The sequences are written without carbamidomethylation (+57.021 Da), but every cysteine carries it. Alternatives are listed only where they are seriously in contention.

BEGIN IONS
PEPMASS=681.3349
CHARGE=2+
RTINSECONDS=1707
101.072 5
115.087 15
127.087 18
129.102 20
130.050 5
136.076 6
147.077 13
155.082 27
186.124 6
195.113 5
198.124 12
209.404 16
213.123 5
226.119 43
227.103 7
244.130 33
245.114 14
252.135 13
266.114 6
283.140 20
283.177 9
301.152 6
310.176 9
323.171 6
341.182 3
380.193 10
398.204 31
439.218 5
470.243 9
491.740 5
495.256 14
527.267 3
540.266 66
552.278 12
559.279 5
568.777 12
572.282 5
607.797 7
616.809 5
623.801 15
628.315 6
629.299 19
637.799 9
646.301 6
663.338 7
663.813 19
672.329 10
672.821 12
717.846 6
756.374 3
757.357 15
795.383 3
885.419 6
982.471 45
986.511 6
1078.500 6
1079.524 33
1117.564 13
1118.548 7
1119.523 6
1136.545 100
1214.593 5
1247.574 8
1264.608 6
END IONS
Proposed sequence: PQGPPQQGGNRPQ[+0.9840]
Probability: 0.95
Chemical formula: C56H88N20O20
Monoisotopic mass: 1360.6484 Da
Mass error: +5.0 ppm
Cleavages seen: 10 of 12
Source protein: Basic salivary proline-rich protein 1 (PRB1, P04280)
Protein positions: 240-252
Taxon: Homo sapiens
Observed mass: 1360.655 Da
Explained peaks: 245.114: y2+, 572.282: y5+, 629.299: y6+, 757.357: y7+, 885.419: y8+, 982.471: y9+, 491.740: y9++, 1079.524: y10+, 540.266: y10++, 1136.545: y11+, 568.777: y11++, 1264.608: y12+, 226.119: b2+, 283.140: b3+, 380.193: b4+, 559.279: b11++, 1214.593: b12+, 130.050: y1-H2O+, 227.103: y2-H2O+, 1119.523: y11-NH3+, 1247.574: y12-NH3+, 266.114: b3-NH3+, 198.124: a2+, 672.329: precursor-H2O++, 672.821: precursor-NH3++, 127.087: internal-GP-CO, 155.082: internal-GP, 195.113: internal-PP, 252.135: internal-GPP, 323.171: internal-PPQ, 101.072: Q immonium

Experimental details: The biological source of the sample is Homo sapiens. Sample details: material: stimulated saliva; extract: LysC and trypsin digest; method: nano-LC C18 reversed phase, Q Exactive HF, top12 DDA HCD. Acquired with HCD fragmentation.